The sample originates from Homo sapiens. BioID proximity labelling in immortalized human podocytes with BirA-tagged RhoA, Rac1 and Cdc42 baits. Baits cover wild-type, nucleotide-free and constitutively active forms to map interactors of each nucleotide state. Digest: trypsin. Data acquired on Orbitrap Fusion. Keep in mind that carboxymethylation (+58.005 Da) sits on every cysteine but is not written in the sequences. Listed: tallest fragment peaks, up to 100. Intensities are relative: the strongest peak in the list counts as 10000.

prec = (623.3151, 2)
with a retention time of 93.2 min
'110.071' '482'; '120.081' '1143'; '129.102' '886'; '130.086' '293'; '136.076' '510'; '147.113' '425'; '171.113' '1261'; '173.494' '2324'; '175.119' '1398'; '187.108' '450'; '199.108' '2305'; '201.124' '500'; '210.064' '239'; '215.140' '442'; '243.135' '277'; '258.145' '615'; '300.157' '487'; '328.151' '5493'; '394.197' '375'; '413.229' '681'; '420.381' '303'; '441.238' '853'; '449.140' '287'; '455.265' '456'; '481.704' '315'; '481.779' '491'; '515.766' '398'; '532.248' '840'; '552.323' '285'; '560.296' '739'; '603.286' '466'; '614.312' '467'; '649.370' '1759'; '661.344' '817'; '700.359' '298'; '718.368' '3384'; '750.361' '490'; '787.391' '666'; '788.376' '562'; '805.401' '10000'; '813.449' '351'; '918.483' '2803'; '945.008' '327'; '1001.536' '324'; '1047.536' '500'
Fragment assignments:
m/z 805.401: y(7)
m/z 328.151: b(3)
m/z 718.368: y(6)
m/z 918.483: y(8)
m/z 199.108: b(2)
m/z 175.119: y(1)
m/z 171.113: a(2)
m/z 120.081: immonium F
m/z 441.238: b(4)
m/z 661.344: y(5)
m/z 560.296: y(4)
m/z 413.229: y(3)
m/z 787.391: y(7)-H2O
m/z 258.145: int. ISG
m/z 788.376: y(7)-NH3
m/z 1047.536: y(9)
m/z 201.124: int. IS
m/z 300.157: a(3)
m/z 110.071: immonium H
m/z 614.312: p-H2O++
m/z 215.140: int. LE-CO
m/z 394.197: y(7)-H2O++
m/z 700.359: y(6)-H2O
m/z 243.135: int. LE
Putative peptide: [Formyl]-GLEISGTFTHR
P(correct): 90%
PTMs: formylation on the N-terminus
Bonds covered: 8 of 10
Protein match: AP-2 complex subunit beta (AP2B1, P63010)
Position in protein: 722-732
Species: Homo sapiens
Measured neutral mass: 1244.616 Da
Order not shown by the fragments: G1-L2, T9-H10